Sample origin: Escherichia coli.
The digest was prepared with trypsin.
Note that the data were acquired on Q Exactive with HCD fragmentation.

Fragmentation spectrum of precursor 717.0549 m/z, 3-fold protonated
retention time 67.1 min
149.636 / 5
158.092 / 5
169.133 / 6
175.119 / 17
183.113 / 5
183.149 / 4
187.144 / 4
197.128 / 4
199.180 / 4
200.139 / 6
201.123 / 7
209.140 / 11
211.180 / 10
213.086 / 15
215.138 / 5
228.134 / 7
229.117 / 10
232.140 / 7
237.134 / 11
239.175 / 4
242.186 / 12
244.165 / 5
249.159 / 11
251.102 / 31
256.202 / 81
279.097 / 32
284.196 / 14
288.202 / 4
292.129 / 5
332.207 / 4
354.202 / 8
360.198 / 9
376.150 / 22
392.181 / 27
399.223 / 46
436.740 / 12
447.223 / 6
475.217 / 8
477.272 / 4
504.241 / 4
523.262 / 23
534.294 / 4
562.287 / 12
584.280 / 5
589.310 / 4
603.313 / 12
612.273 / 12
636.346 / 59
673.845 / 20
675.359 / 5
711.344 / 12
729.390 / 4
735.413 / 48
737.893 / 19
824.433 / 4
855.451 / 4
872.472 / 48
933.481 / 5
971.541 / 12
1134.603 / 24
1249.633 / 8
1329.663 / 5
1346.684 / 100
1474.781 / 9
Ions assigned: 175.119: y(1) | 232.140: y(2) | 360.198: y(3) | 523.262: y(4) | 636.346: y(5) | 735.413: y(6) | 872.472: y(7) | 436.740: y(7)++ | 971.541: y(8) | 1134.603: y(9) | 1249.633: y(10) | 1346.684: y(11) | 673.845: y(11)++ | 1474.781: y(12) | 737.893: y(12)++ | 933.481: y(15)++ | 284.196: b(2) | 399.223: b(3) | 562.287: b(4) | 158.092: y(1)-NH3 | 855.451: y(7)-NH3 | 1329.663: y(11)-NH3 | 256.202: a(2) | 534.294: a(4) | 201.123: int(LD-CO) | 209.140: int(VH-CO) | 213.086: int(PD) | 229.117: int(LD) | 237.134: int(VH) | 242.186: int(IK) | 251.102: int(DY-CO) | 279.097: int(DY) | 292.129: int(YQ) | 376.150: int(PDY) | 392.181: int(LDY) | 475.217: int(PDYV) | 504.241: int(KPDY) | 612.273: int(PDYVH) | 711.344: int(PDYVHV)
Proposed peptide: [+57.0215]-ILDYIKPDYVHVLYQGR
Confidence: 0.75
Other candidates: something unlisted, probability 0.25
Measured neutral mass: 2148.143 Da